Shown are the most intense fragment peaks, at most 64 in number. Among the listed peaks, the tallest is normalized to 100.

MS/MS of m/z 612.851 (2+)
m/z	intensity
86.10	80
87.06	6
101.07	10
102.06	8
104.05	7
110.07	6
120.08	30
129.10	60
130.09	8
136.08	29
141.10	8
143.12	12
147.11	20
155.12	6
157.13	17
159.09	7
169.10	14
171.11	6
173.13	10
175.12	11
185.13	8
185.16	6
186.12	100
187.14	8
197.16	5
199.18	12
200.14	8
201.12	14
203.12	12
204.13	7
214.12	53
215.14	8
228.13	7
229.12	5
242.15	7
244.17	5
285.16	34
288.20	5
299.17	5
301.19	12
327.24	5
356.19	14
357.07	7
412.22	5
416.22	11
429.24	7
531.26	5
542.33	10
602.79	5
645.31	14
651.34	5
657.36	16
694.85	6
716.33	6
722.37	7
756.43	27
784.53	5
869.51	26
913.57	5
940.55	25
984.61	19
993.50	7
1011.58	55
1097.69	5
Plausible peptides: {"NVAALVDLQGPK": "99%"}
Calculated mass: 1223.6874 Da; Intensity explained: 67%; Bond coverage: 10 of 11; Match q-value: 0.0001; Observed mass: 1223.687 Da
Marked peaks: Imm-L/I at 86.10; a1 at 87.06; Imm-Q at 101.07; y1-H2O at 129.10; y1-NH3 at 130.09; internal VA-CO at 143.12; y1 at 147.11; internal AL-CO at 157.13; internal VA at 171.11; internal AL at 185.13; a2 at 186.12; internal DL-CO at 201.12; b2 at 214.12; internal DL at 229.12; internal LQ at 242.15; y2 at 244.17; b3 at 285.16; internal LQG at 299.17; y3 at 301.19; b4 at 356.19; y4-NH3 at 412.22; y4 at 429.24; y5 at 542.33; y6 at 657.36; y7 at 756.43; y8 at 869.51; y9 at 940.55; y10 at 1011.58

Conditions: Digestion was done with trypsin.